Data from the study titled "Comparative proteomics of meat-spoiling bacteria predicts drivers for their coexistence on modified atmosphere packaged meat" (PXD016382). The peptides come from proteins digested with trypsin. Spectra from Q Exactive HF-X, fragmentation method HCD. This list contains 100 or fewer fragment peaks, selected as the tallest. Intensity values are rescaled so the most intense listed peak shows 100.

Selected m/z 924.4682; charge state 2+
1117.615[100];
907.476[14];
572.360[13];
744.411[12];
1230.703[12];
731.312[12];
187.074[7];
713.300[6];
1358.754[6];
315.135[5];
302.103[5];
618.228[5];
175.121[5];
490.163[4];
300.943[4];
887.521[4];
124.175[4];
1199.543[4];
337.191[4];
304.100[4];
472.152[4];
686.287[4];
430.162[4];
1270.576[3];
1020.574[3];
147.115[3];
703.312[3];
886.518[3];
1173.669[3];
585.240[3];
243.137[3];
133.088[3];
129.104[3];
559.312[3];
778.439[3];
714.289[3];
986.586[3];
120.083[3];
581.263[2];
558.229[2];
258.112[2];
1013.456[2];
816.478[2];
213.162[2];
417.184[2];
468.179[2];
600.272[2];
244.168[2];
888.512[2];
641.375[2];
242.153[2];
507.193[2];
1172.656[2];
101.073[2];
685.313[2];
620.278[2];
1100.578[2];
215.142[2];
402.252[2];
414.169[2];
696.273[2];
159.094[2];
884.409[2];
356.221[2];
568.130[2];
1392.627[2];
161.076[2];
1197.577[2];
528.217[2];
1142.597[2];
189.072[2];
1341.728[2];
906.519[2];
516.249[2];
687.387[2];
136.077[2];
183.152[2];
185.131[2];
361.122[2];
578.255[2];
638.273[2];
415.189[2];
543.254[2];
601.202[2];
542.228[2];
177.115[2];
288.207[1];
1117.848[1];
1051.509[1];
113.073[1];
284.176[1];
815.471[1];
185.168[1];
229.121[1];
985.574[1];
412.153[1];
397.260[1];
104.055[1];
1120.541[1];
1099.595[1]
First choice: GMDGEQLPIYGDGLNIR
Assignment confidence: 99%
Theoretical neutral mass: 1846.8883 Da | Explained intensity: 62% | Backbone bonds with an ion: 13 of 16 | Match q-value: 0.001 | From protein: dTDP-glucose 4,6-dehydratase (rfbB, A0A4R9CNZ2) | Residues: 198-214 | Species: Carnobacterium divergens
Identified fragments: [(101.073, "Q immonium"), (104.055, "M immonium"), (136.077, "Y immonium"), (161.076, "a2"), (175.121, "y1"), (187.074, "internal GE"), (189.072, "b2"), (242.153, "internal QL"), (258.112, "internal EQ"), (288.207, "y2"), (302.103, "internal DGE"), (304.100, "b3"), (315.135, "internal GEQ"), (361.122, "b4"), (402.252, "y3"), (430.162, "internal DGEQ"), (472.152, "b5-H2O"), (490.163, "b5"), (559.312, "y10²⁺"), (572.360, "y5"), (601.202, "b6-NH3"), (618.228, "b6"), (687.387, "y6"), (713.300, "b7-H2O"), (714.289, "b7-NH3"), (731.312, "b7"), (744.411, "y7"), (907.476, "y8"), (1099.595, "y10-H2O"), (1117.615, "y10"), (1230.703, "y11"), (1341.728, "y12-NH3"), (1358.754, "y12")]